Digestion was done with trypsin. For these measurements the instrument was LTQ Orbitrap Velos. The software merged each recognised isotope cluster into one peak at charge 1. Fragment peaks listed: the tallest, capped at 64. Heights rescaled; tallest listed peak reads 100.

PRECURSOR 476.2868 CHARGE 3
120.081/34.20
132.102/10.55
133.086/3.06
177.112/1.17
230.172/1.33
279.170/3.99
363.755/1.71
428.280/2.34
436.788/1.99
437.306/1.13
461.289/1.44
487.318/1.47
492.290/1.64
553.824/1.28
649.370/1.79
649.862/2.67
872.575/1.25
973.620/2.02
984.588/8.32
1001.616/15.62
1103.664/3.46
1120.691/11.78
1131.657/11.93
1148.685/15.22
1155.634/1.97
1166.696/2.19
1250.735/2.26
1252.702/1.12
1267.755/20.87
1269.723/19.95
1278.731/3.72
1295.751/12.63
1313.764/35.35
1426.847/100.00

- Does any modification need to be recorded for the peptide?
  Yes, list a TMT 6/10/11-plex tag on the N-terminus and a TMT 6/10/11-plex tag on K2.

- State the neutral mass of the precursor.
  1425.839 Da = 3 × (m/z − 1.00728).

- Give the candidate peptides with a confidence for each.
  (tmt)-RK(tmt)EEFFI 98%

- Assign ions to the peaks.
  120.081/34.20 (Imm-F)
132.102/10.55 (y1+)
133.086/3.06 (unknown)
177.112/1.17 (unknown)
230.172/1.33 (intact tag)
279.170/3.99 (y2+)
363.755/1.71 (b2-NH3++)
428.280/2.34 (b3-NH3++)
436.788/1.99 (b3++)
437.306/1.13 (unknown)
461.289/1.44 (unknown)
487.318/1.47 (unknown)
492.290/1.64 (unknown)
553.824/1.28 (unknown)
649.370/1.79 (unknown)
649.862/2.67 (unknown)
872.575/1.25 (b3+)
973.620/2.02 (a4+)
984.588/8.32 (b4-NH3+)
1001.616/15.62 (b4+)
1103.664/3.46 (unknown)
1120.691/11.78 (a5+)
1131.657/11.93 (b5-NH3+)
1148.685/15.22 (b5+)
1155.634/1.97 (unknown)
1166.696/2.19 (unknown)
1250.735/2.26 (unknown)
1252.702/1.12 (unknown)
1267.755/20.87 (a6+)
1269.723/19.95 (unknown)
1278.731/3.72 (b6-NH3+)
1295.751/12.63 (b6+)
1313.764/35.35 (unknown)
1426.847/100.00 (precursor+)

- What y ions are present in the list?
  y1 and y2.

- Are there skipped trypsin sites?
  The number of missed sites is 2: after R1 and K2.

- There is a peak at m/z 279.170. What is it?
  Ion: y2+. m/z: 279.170. Corresponds to the last 2 residues (FI), charge 1+.

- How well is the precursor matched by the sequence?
  The deviation from the calculated m/z of 476.2868 is 0.0 ppm.